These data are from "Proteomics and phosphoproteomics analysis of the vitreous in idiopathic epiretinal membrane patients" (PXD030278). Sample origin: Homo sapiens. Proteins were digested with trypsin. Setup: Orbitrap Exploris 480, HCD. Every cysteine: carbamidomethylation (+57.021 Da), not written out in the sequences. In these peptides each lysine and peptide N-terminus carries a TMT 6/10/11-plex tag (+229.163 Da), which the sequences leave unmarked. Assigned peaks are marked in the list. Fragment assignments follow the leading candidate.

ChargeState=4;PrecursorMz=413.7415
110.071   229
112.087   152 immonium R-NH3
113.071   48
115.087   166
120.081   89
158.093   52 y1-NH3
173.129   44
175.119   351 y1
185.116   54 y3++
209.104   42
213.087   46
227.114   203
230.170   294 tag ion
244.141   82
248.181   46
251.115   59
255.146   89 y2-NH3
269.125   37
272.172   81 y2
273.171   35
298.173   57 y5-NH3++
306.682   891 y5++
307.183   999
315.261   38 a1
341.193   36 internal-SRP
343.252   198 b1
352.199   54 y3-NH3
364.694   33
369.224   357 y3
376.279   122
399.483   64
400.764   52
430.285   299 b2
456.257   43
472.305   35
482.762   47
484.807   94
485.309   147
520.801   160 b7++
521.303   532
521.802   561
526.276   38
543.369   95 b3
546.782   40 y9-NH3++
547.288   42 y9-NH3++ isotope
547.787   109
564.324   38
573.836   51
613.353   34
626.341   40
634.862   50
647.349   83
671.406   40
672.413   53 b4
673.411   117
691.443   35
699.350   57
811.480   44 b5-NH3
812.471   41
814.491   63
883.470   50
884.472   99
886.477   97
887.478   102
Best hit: LSIERPDSRPPR 99%
Chemical formula: C68[13C]4H123N22[15N]O21; Calculated mass: 1650.9368 Da; Precursor mass error: +0.0 ppm; Share of listed intensity explained: 41%; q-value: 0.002; Neutral mass: 1650.937 Da; Specificity: one end was not made by the enzyme; Order not shown by the fragments: R5-D7, S8-R9